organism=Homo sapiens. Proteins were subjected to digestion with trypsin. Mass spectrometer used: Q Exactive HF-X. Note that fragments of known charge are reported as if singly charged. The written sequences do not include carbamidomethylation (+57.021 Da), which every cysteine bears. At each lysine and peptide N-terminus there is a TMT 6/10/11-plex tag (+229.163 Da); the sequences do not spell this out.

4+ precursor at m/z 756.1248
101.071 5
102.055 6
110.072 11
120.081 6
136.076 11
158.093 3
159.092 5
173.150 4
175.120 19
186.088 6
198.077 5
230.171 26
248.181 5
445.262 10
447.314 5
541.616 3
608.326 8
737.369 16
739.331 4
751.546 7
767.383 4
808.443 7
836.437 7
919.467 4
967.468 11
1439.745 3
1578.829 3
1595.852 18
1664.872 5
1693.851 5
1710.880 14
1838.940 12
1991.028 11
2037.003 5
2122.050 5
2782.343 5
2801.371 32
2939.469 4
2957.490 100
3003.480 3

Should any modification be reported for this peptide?
Yes. Modification entry: oxidation on M6 and deamidation on N10.

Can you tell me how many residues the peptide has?
Length: 21 residues.

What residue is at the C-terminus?
Arginine (R)

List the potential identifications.
SQYEVM[+15.9949]AEQN[+0.9840]RKDAEAWFTSR (95%)

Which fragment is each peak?
101.071: Imm-Q
102.055: Imm-E
120.081: Imm-F
136.076: Imm-Y
158.093: y1-NH3
159.092: Imm-W
175.120: y1
230.171: cleaved tag
445.262: b2
608.326: b3
737.369: b4
767.383: y6
808.443: a5
836.437: b5
967.468: y8
1439.745: y10
1578.829: y11-NH3
1595.852: y11
1693.851: y12-NH3
1710.880: y12
1838.940: y13
1991.028: b13-CH4SO
2037.003: b13-H2O
2122.050: y16-CH4SO

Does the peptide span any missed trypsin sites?
2; cleavage was missed after R11 and K12.

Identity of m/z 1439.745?
The peak at m/z 1439.745 comes from y10, that is, the last 10 residues (KDAEAWFTSR), charge 1+.

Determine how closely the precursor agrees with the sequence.
That is an error of -0.1 ppm, since the calculated m/z is 756.1249.